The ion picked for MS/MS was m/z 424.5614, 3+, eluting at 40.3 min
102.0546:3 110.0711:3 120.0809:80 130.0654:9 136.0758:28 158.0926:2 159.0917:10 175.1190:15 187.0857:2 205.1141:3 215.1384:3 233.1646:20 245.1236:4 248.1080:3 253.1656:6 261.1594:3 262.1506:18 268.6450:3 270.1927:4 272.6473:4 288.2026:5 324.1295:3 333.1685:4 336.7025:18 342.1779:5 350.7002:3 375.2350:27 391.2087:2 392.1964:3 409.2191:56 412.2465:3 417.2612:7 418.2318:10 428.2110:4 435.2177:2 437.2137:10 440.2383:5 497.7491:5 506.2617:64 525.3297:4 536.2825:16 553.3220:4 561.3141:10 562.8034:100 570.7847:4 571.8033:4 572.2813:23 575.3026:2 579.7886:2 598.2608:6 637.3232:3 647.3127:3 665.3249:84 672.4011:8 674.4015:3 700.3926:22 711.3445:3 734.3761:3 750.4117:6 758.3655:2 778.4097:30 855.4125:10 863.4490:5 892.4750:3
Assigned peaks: 175.1190 is y1 +R | 262.1506 is y2 +S | 409.2191 is y3 +F | 205.1141 is y3(2+) | 572.2813 is y4 +Y | 758.3655 is y5 +W | 855.4125 is y6 +P | 428.2110 is y6(2+) | 506.2617 is y7(2+) +R | 562.8034 is y8(2+) +L | 261.1594 is b2 +FL | 417.2612 is b3 +R | 700.3926 is b5 +PW | 350.7002 is b5(2+) | 863.4490 is b6 +Y | 158.0926 is y1-NH3 | 245.1236 is y2-NH3 | 391.2087 is y3-H2O | 392.1964 is y3-NH3 | 497.7491 is y7-NH3(2+) | 233.1646 is a2 | 672.4011 is a5 | 270.1927 is internal-LR | 440.2383 is internal-RPW | 553.3220 is internal-LRPW | 120.0809 is immonium F | 136.0758 is immonium Y | 159.0917 is immonium W
Match: FLRPWYFSR 99%
Formula: C64H86N16O12
Calculated monoisotopic mass: 1270.6611 Da
Error: +1.0 ppm
Explained intensity: 62%
Neutral mass: 1270.662 Da
Order not fixed by the main ion series: none

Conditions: Sample conditions: run type: standard. The fragmentation method was HCD. Origin: chemical peptide synthesis.